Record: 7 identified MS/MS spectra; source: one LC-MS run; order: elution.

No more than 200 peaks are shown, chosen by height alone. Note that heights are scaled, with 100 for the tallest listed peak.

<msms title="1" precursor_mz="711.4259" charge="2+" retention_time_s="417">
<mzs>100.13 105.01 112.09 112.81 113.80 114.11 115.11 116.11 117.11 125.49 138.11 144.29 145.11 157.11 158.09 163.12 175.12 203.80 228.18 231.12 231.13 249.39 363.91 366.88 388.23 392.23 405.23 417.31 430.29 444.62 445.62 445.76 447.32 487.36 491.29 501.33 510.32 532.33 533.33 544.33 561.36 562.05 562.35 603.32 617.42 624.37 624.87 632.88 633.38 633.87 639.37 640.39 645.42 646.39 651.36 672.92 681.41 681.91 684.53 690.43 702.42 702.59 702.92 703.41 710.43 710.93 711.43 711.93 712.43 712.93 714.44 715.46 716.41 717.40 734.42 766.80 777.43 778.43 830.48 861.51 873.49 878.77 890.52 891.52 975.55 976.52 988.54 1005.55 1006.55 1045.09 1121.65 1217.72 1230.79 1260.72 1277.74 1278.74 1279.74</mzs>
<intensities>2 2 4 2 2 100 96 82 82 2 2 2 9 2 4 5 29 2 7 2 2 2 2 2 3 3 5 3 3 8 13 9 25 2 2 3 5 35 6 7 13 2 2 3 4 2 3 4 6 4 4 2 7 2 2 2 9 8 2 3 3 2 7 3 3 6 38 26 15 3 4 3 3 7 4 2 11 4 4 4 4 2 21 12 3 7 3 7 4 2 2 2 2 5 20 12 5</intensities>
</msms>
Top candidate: [+144.1021]-K[+144.1021]DISENK[+144.1021]R (98%)
Calculated monoisotopic mass: 1420.8363 Da; Organism: Homo sapiens
Assignments: 175.12 [y1 +R], 447.32 [y2 +K[+144.1021]], 561.36 [y3 +N], 777.43 [y5 +SE], 890.52 [y6 +I], 445.76 [y6^2], 1005.55 [y7 +D], 417.31 [b1 +[+144.1021]-K[+144.1021]], 532.33 [b2 +D], 645.42 [b3 +I], 975.55 [b6 +SEN], 624.37 [b7^2 +K[+144.1021]], 157.11 [y1-H2O], 158.09 [y1-NH3], 430.29 [y2-NH3], 544.33 [y3-NH3], 873.49 [y6-NH3], 714.44 [b4-H2O], 617.42 [a3], 702.42 [precursor-H2O^2], 702.92 [precursor-NH3^2], 711.43 [precursor^2], 112.09 [imm. R-NH3], 114.11 [tag reporter], 115.11 [tag reporter], 116.11 [tag reporter], 117.11 [tag reporter], 533.33 [b2+i], 624.87 [b7^2+i], 703.41 [precursor-NH3^2+i], 711.93 [precursor^2+i], 712.43 [precursor^2+2i], 712.93 [precursor^2+3i], 778.43 [y5+i], 891.52 [y6+i], 1006.55 [y7+i]

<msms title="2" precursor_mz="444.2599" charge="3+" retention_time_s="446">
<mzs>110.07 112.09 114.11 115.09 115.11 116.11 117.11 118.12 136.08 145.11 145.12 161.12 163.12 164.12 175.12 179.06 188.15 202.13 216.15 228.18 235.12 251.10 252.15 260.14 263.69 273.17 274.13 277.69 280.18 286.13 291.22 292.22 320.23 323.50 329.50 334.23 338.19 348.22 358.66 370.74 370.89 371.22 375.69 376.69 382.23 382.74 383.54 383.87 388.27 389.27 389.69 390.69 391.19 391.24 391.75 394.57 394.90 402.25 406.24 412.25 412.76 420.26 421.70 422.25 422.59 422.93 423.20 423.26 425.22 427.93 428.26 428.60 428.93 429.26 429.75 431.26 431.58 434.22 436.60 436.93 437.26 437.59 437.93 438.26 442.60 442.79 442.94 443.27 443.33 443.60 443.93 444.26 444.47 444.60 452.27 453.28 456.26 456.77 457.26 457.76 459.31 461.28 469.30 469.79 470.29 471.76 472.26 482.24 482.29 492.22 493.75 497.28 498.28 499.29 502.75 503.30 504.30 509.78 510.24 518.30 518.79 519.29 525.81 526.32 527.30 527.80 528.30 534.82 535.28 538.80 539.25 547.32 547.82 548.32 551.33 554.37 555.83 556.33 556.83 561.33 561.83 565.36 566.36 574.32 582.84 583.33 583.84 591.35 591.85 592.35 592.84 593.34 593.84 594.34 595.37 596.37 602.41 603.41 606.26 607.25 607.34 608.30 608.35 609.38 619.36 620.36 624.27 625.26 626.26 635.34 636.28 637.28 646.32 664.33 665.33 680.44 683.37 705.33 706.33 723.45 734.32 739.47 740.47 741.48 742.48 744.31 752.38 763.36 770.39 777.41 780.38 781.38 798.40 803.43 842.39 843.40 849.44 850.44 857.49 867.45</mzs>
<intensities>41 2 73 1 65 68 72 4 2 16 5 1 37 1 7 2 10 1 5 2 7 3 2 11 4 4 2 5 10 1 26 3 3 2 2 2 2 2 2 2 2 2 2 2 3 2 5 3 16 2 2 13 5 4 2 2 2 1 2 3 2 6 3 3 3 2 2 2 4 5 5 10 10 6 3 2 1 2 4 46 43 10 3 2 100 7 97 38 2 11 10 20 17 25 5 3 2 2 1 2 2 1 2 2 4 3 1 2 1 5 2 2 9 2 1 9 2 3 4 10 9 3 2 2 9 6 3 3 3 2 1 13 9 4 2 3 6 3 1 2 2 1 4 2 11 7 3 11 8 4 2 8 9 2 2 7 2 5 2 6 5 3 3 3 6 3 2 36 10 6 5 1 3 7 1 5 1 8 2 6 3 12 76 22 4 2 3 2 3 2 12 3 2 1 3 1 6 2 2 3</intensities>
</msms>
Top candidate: [+144.1021]-K[+144.1021]HIEDEK[+144.1021] (90%)
Calculated monoisotopic mass: 1329.7618 Da; Organism: Homo sapiens
Assignments: 291.22 [y1 +K[+144.1021]], 420.26 [y2 +E], 664.33 [y4 +ED], 777.41 [y5 +I], 554.37 [b2 +[+144.1021]-K[+144.1021]H], 277.69 [b2^2], 334.23 [b3^2 +I], 456.26 [b5^2 +ED], 402.25 [y2-H2O], 646.32 [y4-H2O], 438.26 [precursor-H2O^3], 444.26 [precursor^3], 110.07 [imm. H], 145.11 [tag ion], 114.11 [tag reporter], 115.11 [tag reporter], 116.11 [tag reporter], 117.11 [tag reporter], 118.12 [tag reporter+i], 292.22 [y1+i], 444.60 [precursor^3+i], 456.77 [b5^2+i], 665.33 [y4+i]

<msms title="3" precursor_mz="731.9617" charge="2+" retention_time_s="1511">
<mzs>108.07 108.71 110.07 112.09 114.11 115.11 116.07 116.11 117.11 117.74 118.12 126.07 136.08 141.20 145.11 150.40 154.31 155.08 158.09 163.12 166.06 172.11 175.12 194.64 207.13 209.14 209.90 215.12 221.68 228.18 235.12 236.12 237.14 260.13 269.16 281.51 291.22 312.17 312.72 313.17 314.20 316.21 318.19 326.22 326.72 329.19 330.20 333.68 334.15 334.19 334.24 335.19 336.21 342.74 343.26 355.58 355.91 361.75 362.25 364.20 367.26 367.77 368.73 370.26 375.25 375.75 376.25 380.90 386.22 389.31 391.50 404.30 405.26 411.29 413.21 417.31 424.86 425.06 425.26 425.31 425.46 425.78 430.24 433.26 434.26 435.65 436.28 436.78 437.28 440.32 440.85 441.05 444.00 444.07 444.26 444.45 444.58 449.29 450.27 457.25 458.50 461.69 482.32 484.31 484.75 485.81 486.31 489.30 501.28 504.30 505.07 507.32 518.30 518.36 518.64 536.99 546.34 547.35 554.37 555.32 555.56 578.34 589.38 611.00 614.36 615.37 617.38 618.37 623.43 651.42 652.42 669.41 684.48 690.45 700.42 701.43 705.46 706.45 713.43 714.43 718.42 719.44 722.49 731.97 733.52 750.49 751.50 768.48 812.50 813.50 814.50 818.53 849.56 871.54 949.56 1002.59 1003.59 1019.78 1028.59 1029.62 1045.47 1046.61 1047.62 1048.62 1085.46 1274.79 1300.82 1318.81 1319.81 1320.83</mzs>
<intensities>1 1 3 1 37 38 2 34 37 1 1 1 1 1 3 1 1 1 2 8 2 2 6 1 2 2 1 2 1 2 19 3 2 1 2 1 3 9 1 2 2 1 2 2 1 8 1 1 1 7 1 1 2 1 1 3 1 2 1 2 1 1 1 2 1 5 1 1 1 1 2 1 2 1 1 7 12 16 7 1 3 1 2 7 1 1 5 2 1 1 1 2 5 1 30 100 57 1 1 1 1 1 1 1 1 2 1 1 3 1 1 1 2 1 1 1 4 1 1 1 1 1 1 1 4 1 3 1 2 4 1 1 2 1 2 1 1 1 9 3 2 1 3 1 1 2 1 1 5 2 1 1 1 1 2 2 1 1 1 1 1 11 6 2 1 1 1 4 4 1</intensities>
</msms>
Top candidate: [+144.1021]-K[+144.1021]PHVVIATPGR (99%)
Calculated monoisotopic mass: 1461.9024 Da; Organism: Homo sapiens
Assignments: 175.12 [y1 +R], 329.19 [y3 +PG], 430.24 [y4 +T], 501.28 [y5 +A], 614.36 [y6 +I], 713.43 [y7 +V], 812.50 [y8 +V], 949.56 [y9 +H], 1046.61 [y10 +P], 417.31 [b1 +[+144.1021]-K[+144.1021]], 651.42 [b3 +PH], 750.49 [b4 +V], 849.56 [b5 +V], 158.09 [y1-NH3], 215.12 [y2-NH3], 312.17 [y3-NH3], 413.21 [y4-NH3], 1028.59 [y10-H2O], 389.31 [a1], 623.43 [a3], 722.49 [a4], 731.97 [precursor^2], 110.07 [imm. H], 112.09 [imm. R-NH3], 145.11 [tag ion], 114.11 [tag reporter], 115.11 [tag reporter], 116.11 [tag reporter], 117.11 [tag reporter], 118.12 [tag reporter+i], 313.17 [y3-NH3+i], 330.20 [y3+i], 615.37 [y6+i], 652.42 [b3+i], 714.43 [y7+i], 751.50 [b4+i], 813.50 [y8+i], 1047.62 [y10+i], 1048.62 [y10+2i]

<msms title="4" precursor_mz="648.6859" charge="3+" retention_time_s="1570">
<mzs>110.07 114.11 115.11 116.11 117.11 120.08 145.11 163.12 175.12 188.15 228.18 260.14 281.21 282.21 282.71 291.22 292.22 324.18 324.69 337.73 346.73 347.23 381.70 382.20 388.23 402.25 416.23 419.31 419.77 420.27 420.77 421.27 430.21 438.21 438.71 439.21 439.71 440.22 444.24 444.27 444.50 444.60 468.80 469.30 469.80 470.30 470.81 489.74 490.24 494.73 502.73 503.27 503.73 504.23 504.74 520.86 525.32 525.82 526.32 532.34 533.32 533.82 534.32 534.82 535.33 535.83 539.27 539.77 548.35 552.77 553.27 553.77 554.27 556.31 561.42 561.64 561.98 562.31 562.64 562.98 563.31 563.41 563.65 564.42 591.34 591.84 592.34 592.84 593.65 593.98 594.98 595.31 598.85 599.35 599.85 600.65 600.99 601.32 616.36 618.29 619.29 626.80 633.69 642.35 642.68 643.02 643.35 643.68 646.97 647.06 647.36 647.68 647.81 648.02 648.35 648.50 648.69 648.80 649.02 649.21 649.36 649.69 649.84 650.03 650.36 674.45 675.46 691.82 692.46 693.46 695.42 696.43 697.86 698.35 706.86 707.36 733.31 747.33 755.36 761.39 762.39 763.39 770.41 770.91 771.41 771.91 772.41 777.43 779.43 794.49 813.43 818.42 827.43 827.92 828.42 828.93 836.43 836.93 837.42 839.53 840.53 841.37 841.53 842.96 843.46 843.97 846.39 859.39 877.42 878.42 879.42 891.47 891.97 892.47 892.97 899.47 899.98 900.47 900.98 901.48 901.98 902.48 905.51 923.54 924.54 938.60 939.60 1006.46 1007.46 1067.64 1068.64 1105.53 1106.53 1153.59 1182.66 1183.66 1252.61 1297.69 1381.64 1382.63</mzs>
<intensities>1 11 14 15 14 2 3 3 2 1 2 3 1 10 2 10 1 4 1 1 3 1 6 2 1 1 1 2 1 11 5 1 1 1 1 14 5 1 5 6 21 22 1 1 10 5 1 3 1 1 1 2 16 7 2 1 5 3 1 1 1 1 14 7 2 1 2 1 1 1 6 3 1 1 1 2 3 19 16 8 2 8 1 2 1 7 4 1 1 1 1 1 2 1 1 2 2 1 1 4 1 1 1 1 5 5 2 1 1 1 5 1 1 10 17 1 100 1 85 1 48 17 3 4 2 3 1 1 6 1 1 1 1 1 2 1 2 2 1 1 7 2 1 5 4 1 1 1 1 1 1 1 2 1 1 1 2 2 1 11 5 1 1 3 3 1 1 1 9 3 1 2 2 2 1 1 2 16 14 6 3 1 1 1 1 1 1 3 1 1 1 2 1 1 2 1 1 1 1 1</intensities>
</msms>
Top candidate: [+144.1021]-DK[+144.1021]DDDEVFEK[+144.1021]K[+144.1021] (99%)
Calculated monoisotopic mass: 1943.0335 Da; Organism: Homo sapiens
Assignments: 291.22 [y1 +K[+144.1021]], 563.41 [y2 +K[+144.1021]], 282.21 [y2^2], 692.46 [y3 +E], 346.73 [y3^2], 839.53 [y4 +F], 420.27 [y4^2], 938.60 [y5 +V], 469.80 [y5^2], 1067.64 [y6 +E], 534.32 [y6^2], 1182.66 [y7 +D], 591.84 [y7^2], 1297.69 [y8 +D], 706.86 [y9^2 +D], 842.96 [y10^2 +K[+144.1021]], 562.31 [y10^3], 260.14 [b1 +[+144.1021]-D], 532.34 [b2 +K[+144.1021]], 324.18 [b3^2 +D], 762.39 [b4 +D], 381.70 [b4^2], 877.42 [b5 +D], 439.21 [b5^2], 1006.46 [b6 +E], 503.73 [b6^2], 1105.53 [b7 +V], 553.27 [b7^2], 1252.61 [b8 +F], 626.80 [b8^2], 1381.64 [b9 +E], 827.43 [b10^2 +K[+144.1021]], 674.45 [y3-H2O], 337.73 [y3-H2O^2], 525.32 [y6-H2O^2], 697.86 [y9-H2O^2], 698.35 [y9-NH3^2], 430.21 [b5-H2O^2], 494.73 [b6-H2O^2], 618.29 [b8-NH3^2], 818.42 [b10-H2O^2], 642.68 [precursor-H2O^3], 648.69 [precursor^3], 388.23 [internal K[+144.1021]D], 402.25 [internal EK[+144.1021]], 120.08 [imm. F], 145.11 [tag ion], 114.11 [tag reporter], 115.11 [tag reporter], 116.11 [tag reporter], 117.11 [tag reporter], 282.71 [y2^2+i], 292.22 [y1+i], 324.69 [b3^2+i], 347.23 [y3^2+i], 382.20 [b4^2+i], 420.77 [y4^2+i], 421.27 [y4^2+2i], 439.71 [b5^2+i], 440.22 [b5^2+2i], 470.30 [y5^2+i], 470.81 [y5^2+2i], 504.23 [b6^2+i], 504.74 [b6^2+2i], 525.82 [y6-H2O^2+i], 526.32 [y6-H2O^2+2i], 534.82 [y6^2+i], 535.33 [y6^2+2i], 535.83 [y6^2+3i], 553.77 [b7^2+i], 554.27 [b7^2+2i], 562.64 [y10^3+i], 562.98 [y10^3+2i], 563.31 [y10^3+3i], 564.42 [y2+i], 592.34 [y7^2+i], 592.84 [y7^2+2i], 643.02 [precursor-H2O^3+i], 643.35 [precursor-H2O^3+2i], 643.68 [precursor-H2O^3+3i], 649.02 [precursor^3+i], 649.36 [precursor^3+2i], 649.69 [precursor^3+3i], 693.46 [y3+i], 707.36 [y9^2+i], 763.39 [b4+i], 827.92 [b10^2+i], 828.42 [b10^2+2i], 828.93 [b10^2+3i], 840.53 [y4+i], 841.53 [y4+2i], 843.46 [y10^2+i], 843.97 [y10^2+2i], 878.42 [b5+i], 879.42 [b5+2i], 939.60 [y5+i], 1007.46 [b6+i], 1068.64 [y6+i], 1106.53 [b7+i], 1183.66 [y7+i], 1382.63 [b9+i]

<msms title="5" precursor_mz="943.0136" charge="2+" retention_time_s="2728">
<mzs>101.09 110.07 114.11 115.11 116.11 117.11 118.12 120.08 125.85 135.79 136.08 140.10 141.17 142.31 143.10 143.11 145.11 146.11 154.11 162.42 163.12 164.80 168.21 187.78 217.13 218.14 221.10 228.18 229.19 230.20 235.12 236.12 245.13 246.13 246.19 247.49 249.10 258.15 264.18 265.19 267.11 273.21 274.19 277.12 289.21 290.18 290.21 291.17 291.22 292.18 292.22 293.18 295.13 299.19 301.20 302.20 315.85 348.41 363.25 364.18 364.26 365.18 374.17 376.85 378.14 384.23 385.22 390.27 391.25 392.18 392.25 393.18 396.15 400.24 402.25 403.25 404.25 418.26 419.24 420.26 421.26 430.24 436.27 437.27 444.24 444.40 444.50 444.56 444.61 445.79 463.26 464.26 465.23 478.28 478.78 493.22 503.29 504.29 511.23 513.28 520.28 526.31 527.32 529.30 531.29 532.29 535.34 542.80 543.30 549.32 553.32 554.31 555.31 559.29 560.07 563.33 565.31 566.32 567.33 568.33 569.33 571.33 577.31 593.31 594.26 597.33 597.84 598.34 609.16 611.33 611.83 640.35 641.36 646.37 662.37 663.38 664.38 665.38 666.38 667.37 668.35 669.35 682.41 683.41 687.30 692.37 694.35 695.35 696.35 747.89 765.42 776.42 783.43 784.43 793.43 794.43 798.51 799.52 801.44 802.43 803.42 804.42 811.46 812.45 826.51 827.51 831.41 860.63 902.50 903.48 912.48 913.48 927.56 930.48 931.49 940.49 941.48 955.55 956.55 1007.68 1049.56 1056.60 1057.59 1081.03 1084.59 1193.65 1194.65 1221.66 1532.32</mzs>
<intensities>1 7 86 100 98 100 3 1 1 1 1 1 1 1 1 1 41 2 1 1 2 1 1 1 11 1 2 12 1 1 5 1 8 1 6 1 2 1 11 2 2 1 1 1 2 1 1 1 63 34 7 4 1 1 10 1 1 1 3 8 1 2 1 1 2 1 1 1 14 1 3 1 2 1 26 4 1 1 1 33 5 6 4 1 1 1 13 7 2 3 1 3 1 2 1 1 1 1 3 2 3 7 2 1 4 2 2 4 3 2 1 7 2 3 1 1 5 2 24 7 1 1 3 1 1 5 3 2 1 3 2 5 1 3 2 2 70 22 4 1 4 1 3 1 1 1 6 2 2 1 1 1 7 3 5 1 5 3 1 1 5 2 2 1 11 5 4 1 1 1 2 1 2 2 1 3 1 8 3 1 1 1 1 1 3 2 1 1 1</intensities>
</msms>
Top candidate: [+144.1021]-FVYK[+144.1021]EEHPFEK[+144.1021] (99%)
Calculated monoisotopic mass: 1884.0147 Da; Organism: Homo sapiens
Assignments: 291.22 [y1 +K[+144.1021]], 420.26 [y2 +E], 567.33 [y3 +F], 664.38 [y4 +P], 801.44 [y5 +H], 930.48 [y6 +E], 292.18 [b1 +[+144.1021]-F], 391.25 [b2 +V], 554.31 [b3 +Y], 826.51 [b4 +K[+144.1021]], 955.55 [b5 +E], 478.28 [b5^2], 1084.59 [b6 +E], 542.80 [b6^2], 1221.66 [b7 +H], 611.33 [b7^2], 273.21 [y1-H2O], 274.19 [y1-NH3], 402.25 [y2-H2O], 549.32 [y3-H2O], 646.37 [y4-H2O], 783.43 [y5-H2O], 912.48 [y6-H2O], 264.18 [a1], 363.25 [a2], 526.31 [a3], 798.51 [a4], 927.56 [a5], 1056.60 [a6], 1193.65 [a7], 217.13 [internal PF-CO], 235.12 [internal HP], 245.13 [internal PF], 249.10 [internal EH-H2O], 267.11 [internal EH], 374.17 [internal PFE], 378.14 [internal EEH-H2O], 396.15 [internal EEH], 436.27 [internal YK[+144.1021]], 511.23 [internal EHPF], 513.28 [internal K[+144.1021]EE-H2O], 531.29 [internal K[+144.1021]EE], 535.34 [internal VYK[+144.1021]], 565.31 [internal YK[+144.1021]E], 668.35 [internal K[+144.1021]EEH], 694.35 [internal YK[+144.1021]EE], 110.07 [imm. H], 120.08 [imm. F], 136.08 [imm. Y], 145.11 [tag ion], 114.11 [tag reporter], 115.11 [tag reporter], 116.11 [tag reporter], 117.11 [tag reporter], 118.12 [tag reporter+i], 146.11 [tag ion+i], 218.14 [internal PF-CO+i], 236.12 [internal HP+i], 246.13 [internal PF+i], 265.19 [a1+i], 292.22 [y1+i], 293.18 [b1+i], 364.26 [a2+i], 392.25 [b2+i], 403.25 [y2-H2O+i], 421.26 [y2+i], 437.27 [internal YK[+144.1021]+i], 478.78 [b5^2+i], 527.32 [a3+i], 543.30 [b6^2+i], 555.31 [b3+i], 566.32 [internal YK[+144.1021]E+i], 568.33 [y3+i], 569.33 [y3+2i], 611.83 [b7^2+i], 665.38 [y4+i], 666.38 [y4+2i], 669.35 [internal K[+144.1021]EEH+i], 695.35 [internal YK[+144.1021]EE+i], 784.43 [y5-H2O+i], 799.52 [a4+i], 827.51 [b4+i], 913.48 [y6-H2O+i], 931.49 [y6+i], 956.55 [b5+i], 1057.59 [a6+i], 1194.65 [a7+i]

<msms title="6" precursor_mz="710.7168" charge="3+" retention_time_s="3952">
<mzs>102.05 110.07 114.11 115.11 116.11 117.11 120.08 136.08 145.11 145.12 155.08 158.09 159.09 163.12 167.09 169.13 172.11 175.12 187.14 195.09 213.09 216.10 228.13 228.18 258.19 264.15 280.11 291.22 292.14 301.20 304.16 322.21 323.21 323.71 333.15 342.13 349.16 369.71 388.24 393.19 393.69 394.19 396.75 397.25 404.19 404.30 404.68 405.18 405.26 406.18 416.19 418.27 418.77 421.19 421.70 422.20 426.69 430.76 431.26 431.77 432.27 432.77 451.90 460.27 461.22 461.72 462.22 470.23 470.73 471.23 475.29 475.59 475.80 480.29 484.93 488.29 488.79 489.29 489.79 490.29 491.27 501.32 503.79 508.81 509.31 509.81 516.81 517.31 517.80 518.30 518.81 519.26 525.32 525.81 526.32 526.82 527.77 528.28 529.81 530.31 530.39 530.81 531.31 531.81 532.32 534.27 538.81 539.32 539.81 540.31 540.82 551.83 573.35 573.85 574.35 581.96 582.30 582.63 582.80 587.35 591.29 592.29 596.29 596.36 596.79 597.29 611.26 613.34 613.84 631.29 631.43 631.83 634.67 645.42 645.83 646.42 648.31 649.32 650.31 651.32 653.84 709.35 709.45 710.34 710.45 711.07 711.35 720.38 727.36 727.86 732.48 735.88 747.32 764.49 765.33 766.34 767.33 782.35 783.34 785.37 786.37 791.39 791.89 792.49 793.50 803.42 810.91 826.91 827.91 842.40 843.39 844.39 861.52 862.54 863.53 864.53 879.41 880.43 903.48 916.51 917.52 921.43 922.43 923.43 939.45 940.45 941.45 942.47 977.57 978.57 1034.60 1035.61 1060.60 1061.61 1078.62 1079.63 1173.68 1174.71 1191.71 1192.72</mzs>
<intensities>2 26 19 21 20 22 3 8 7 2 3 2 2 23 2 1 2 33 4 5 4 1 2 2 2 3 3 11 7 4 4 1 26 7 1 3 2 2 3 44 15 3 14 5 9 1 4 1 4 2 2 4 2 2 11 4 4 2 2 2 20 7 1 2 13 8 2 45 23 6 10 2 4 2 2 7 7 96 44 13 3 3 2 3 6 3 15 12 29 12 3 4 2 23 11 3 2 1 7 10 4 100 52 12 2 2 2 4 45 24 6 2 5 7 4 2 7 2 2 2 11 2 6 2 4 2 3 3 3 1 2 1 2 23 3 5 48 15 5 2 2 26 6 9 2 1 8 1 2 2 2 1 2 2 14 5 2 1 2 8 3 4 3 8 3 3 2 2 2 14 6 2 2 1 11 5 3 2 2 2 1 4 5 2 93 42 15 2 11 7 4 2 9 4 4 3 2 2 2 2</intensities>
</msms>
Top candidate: [+144.1021]-IK[+144.1021]DFANTIPGHGGIMDR (99%)
Calculated monoisotopic mass: 2129.1295 Da
Assignments: 175.12 [y1 +R], 421.19 [y3 +MD], 534.27 [y4 +I], 591.29 [y5 +G], 648.31 [y6 +G], 785.37 [y7 +H], 393.19 [y7^2], 842.40 [y8 +G], 421.70 [y8^2], 939.45 [y9 +P], 470.23 [y9^2], 258.19 [b1 +[+144.1021]-I], 530.39 [b2 +K[+144.1021]], 645.42 [b3 +D], 323.21 [b3^2], 792.49 [b4 +F], 396.75 [b4^2], 863.53 [b5 +A], 432.27 [b5^2], 977.57 [b6 +N], 489.29 [b6^2], 1078.62 [b7 +T], 539.81 [b7^2], 1191.71 [b8 +I], 158.09 [y1-NH3], 631.29 [y6-NH3], 921.43 [y9-H2O], 922.43 [y9-NH3], 461.22 [y9-H2O^2], 388.24 [b4-NH3^2], 480.29 [b6-H2O^2], 1060.60 [b7-H2O], 530.81 [b7-H2O^2], 1173.68 [b8-H2O], 587.35 [b8-H2O^2], 764.49 [a4], 155.08 [internal PG], 167.09 [internal GH-CO], 195.09 [internal GH], 216.10 [internal NT], 228.13 [internal GGI], 292.14 [internal PGH], 333.15 [internal FAN], 349.16 [internal PGHG], 406.18 [internal PGHGG], 110.07 [imm. H], 120.08 [imm. F], 114.11 [tag reporter], 115.11 [tag reporter], 116.11 [tag reporter], 117.11 [tag reporter], 323.71 [b3^2+i], 393.69 [y7^2+i], 394.19 [y7^2+2i], 397.25 [b4^2+i], 422.20 [y8^2+i], 432.77 [b5^2+i], 461.72 [y9-H2O^2+i], 462.22 [y9-H2O^2+2i], 470.73 [y9^2+i], 471.23 [y9^2+2i], 489.79 [b6^2+i], 490.29 [b6^2+2i], 531.31 [b7-H2O^2+i], 531.81 [b7-H2O^2+2i], 540.31 [b7^2+i], 540.82 [b7^2+2i], 649.32 [y6+i], 786.37 [y7+i], 793.50 [b4+i], 864.53 [b5+i], 923.43 [y9-NH3+i], 940.45 [y9+i], 941.45 [y9+2i], 978.57 [b6+i], 1079.63 [b7+i], 1192.72 [b8+i]

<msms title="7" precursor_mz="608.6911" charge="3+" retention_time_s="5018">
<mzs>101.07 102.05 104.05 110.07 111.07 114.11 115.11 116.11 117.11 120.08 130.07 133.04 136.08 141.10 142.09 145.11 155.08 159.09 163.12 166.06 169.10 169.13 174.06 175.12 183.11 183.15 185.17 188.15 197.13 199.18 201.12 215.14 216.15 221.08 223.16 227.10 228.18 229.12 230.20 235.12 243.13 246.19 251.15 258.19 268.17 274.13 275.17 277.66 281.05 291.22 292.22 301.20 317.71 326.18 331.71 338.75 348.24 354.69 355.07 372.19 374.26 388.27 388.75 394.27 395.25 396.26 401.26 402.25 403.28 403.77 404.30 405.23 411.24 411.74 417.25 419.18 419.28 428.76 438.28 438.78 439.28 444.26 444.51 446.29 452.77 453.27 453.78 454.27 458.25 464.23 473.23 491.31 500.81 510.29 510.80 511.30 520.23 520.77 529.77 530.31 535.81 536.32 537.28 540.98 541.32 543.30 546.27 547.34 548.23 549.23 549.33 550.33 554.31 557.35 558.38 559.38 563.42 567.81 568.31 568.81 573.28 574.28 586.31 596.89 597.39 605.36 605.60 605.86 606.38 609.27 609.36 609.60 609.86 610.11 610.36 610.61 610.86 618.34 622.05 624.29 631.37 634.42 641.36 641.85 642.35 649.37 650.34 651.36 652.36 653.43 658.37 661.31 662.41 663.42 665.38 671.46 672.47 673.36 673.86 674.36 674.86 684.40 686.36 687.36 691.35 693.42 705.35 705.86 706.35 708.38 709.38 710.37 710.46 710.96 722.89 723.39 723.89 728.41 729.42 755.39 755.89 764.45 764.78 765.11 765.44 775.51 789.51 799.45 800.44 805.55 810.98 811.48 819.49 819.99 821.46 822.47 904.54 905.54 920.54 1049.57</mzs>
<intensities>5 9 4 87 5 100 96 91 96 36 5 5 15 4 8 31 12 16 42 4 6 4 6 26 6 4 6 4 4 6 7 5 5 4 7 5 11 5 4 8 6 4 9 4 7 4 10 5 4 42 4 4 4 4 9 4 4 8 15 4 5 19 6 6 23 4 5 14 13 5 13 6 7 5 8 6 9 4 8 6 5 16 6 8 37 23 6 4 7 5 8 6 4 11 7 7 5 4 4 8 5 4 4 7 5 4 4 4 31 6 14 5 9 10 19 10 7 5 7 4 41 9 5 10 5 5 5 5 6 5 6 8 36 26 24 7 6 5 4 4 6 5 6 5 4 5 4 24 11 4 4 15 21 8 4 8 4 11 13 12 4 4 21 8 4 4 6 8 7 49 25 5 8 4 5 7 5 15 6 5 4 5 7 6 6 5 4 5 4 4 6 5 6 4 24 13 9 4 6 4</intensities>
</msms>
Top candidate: [+144.1021]-LHPGLLEVLGPHLER (99%)
Calculated monoisotopic mass: 1823.0539 Da; Organism: Homo sapiens
Assignments: 175.12 [y1 +R], 417.25 [y3 +LE], 554.31 [y4 +H], 277.66 [y4^2], 651.36 [y5 +P], 326.18 [y5^2], 708.38 [y6 +G], 354.69 [y6^2], 821.46 [y7 +L], 411.24 [y7^2], 920.54 [y8 +V], 1049.57 [y9 +E], 258.19 [b1 +[+144.1021]-L], 395.25 [b2 +H], 549.33 [b4 +PG], 275.17 [b4^2], 662.41 [b5 +L], 331.71 [b5^2], 904.54 [b7 +LE], 452.77 [b7^2], 537.28 [y4-NH3], 691.35 [y6-NH3], 658.37 [y12-NH3^2], 230.20 [a1], 634.42 [a5], 268.17 [internal PGL], 405.23 [internal HPGL], 510.29 [internal PGLLE], 609.36 [internal PGLLEV], 102.05 [imm. E], 110.07 [imm. H], 114.11 [tag reporter], 115.11 [tag reporter], 116.11 [tag reporter], 117.11 [tag reporter], 111.07 [imm. H+i], 396.26 [b2+i], 411.74 [y7^2+i], 453.27 [b7^2+i], 453.78 [b7^2+2i], 511.30 [internal PGLLE+i], 550.33 [b4+i], 652.36 [y5+i], 663.42 [b5+i], 709.38 [y6+i], 822.47 [y7+i], 905.54 [b7+i]

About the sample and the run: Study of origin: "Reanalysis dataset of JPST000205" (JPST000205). Origin (species): Homo sapiens. iTRAQ 4-plex labelled peptides from HCT116 clones, SCX fractionation, reversed-phase LC-MS/MS on LTQ Orbitrap Velos with HCD (and CID) fragmentation. Conditions of this sample: strain: HCT116; material: cells; health: colorectal cancer; itraq mix: metastatic clone (116, 117) vs non-metastatic parent clone (114, 115). Cleaved with trypsin. Instrument used: LTQ Orbitrap Velos.